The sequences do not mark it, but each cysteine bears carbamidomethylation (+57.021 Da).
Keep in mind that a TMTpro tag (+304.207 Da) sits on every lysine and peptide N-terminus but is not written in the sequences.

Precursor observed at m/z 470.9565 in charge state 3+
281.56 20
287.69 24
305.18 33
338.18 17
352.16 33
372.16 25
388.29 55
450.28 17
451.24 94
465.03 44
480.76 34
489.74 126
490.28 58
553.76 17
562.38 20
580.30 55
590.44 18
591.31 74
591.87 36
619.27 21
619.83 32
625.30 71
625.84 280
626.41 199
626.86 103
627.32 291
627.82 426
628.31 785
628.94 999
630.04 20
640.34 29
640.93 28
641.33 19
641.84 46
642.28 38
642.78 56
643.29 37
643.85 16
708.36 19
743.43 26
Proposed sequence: LREGAEK
Reliability: highly likely
Error: -0.8 ppm; Intensity explained: 5%; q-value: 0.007; Observed mass: 1409.848 Da; Residues whose order the peaks leave open: L1-E3, G4-A5
Fragment matches: y1 at 451.24, b6^2 at 480.76, y2-18 at 562.38, y2 at 580.30, y4 at 708.36

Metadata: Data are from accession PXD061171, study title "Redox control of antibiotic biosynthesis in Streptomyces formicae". Taxonomy: Streptomyces formicae. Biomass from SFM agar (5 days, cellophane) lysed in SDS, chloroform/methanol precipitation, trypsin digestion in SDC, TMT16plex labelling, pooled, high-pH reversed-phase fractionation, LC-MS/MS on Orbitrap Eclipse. The sample: material: whole-cell biomass; medium: SFM agar; time: 5 days growth. enzyme=trypsin. For these measurements the instrument was Orbitrap Eclipse and fragmentation was done by CID. Fragment m/z values are accurate only to about 0.5.